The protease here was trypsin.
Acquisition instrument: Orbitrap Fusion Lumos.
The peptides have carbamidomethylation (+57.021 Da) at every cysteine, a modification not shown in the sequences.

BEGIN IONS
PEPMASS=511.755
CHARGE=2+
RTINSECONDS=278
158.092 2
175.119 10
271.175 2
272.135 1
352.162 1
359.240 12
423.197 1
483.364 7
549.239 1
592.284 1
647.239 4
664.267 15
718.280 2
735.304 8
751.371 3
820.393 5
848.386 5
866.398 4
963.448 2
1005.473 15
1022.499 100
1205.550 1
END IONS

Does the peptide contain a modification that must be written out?
No reportable modification.

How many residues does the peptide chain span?
Peptide length = 8 residues.

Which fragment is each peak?
y1-NH3 at 158.092, y1 at 175.119, y2-NH3 at 271.175, b2 at 272.135, y3 at 359.240, b4 at 549.239, b5-NH3 at 647.239, b5 at 664.267, b6-NH3 at 718.280, b6 at 735.304, y6 at 751.371, a7 at 820.393, b7 at 848.386, y7 at 866.398, p at 1022.499

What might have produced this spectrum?
RDNYDALR [99%]